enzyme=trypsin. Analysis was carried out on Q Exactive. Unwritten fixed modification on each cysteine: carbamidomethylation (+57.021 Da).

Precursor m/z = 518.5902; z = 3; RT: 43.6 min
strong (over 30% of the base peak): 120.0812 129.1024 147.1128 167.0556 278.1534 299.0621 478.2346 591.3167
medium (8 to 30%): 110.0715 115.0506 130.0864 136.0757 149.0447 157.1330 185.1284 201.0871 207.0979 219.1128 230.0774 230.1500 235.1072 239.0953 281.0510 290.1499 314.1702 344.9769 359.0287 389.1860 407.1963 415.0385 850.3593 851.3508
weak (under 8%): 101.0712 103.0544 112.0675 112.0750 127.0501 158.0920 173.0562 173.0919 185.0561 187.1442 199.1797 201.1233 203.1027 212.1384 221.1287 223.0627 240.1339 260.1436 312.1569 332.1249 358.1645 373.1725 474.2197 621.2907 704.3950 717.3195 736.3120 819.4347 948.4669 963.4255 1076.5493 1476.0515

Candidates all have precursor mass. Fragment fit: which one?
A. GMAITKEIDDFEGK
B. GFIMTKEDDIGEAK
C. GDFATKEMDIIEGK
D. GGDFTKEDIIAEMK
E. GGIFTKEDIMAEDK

D, which is GGDFTKEDIIAEMK. Counting the matched b and y ions gives 1 for A, 1 for B, 2 for C, 12 for D and 2 for E.

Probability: 99%
Assignments:
147.1128 → y1
278.1534 → y2
407.1963 → y3
478.2346 → y4
591.3167 → y5
704.3950 → y6
819.4347 → y7
948.4669 → y8
1076.5493 → y9
115.0506 → b2
230.0774 → b3
850.3593 → b8
129.1024 → y1-H2O
130.0864 → y1-NH3
260.1436 → y2-H2O
389.1860 → y3-H2O
717.3195 → b7-H2O
157.1330 → IA-CO internal
173.0562 → GD internal
173.0919 → AE-CO internal
185.1284 → IA internal
201.0871 → AE internal
212.1384 → TK-H2O internal
230.1500 → TK internal
314.1702 → IAE internal
332.1249 → AEM internal
373.1725 → KED internal
474.2197 → TKED internal
120.0812 → imm(F)